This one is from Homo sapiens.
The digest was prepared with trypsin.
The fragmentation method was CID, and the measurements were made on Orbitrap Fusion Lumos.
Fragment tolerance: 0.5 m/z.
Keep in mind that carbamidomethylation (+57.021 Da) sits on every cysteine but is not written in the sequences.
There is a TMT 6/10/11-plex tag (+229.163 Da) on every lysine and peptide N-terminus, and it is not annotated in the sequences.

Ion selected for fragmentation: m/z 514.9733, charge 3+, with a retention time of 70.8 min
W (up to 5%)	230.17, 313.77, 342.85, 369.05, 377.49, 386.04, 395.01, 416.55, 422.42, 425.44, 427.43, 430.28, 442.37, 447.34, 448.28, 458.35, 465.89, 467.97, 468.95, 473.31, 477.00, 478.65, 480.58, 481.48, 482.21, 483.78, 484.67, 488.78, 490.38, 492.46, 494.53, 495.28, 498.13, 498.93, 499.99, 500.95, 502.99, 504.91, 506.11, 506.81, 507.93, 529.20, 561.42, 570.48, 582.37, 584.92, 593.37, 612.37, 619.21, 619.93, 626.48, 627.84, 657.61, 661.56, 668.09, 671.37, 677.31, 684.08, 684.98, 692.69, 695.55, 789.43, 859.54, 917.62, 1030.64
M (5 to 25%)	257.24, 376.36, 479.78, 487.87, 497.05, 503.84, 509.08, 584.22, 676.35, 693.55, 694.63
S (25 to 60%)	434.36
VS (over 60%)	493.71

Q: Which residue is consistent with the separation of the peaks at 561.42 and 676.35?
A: The peaks are 114.93 apart, matching aspartate (D) with residue mass 115.03.

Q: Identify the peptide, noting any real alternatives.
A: M(ox)IADLQLHK, probability 99%

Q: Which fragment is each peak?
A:
y2 2+ 257.24
y1 376.36
y1 iso1 377.49
y5 2+ 434.36
p-H2O 3+ 509.08
b3 561.42
y3 626.48
b4 676.35
b4 iso1 677.31
b6 917.62
b7 1030.64